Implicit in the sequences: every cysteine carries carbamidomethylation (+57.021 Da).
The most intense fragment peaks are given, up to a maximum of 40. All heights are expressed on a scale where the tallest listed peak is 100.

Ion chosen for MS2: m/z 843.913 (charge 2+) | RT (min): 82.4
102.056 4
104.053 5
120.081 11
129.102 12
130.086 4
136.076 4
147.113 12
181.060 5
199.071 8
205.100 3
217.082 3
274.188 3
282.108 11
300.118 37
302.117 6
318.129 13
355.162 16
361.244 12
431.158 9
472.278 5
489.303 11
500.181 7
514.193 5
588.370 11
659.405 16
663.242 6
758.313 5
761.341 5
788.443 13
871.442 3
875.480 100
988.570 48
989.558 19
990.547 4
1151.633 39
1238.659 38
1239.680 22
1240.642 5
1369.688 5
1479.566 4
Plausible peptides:
1. ESTMSYISEAVQTLK (99%)
Modifications: none; Share of listed intensity explained: 74%; Backbone bonds with an ion: 12 of 14; Organism: Drosophila melanogaster; Measured neutral mass: 1685.811 Da
Annotated peaks:
147.11 y1
361.24 y3
489.30 y4
588.37 y5
659.41 y6
788.44 y7
875.48 y8
988.57 y9
1151.63 y10
1238.66 y11
1369.69 y12
217.08 b2
318.13 b3
129.10 y1-H2O
130.09 y1-NH3
472.28 y4-NH3
199.07 b2-H2O
300.12 b3-H2O
431.16 b4-H2O
102.06 a1
104.05 imm(M)
136.08 imm(Y)

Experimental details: Sample organism: Drosophila melanogaster. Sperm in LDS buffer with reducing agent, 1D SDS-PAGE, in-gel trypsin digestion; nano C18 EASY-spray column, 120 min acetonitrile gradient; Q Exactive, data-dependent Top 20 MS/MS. The digestion used trypsin. The spectra were recorded on Q Exactive.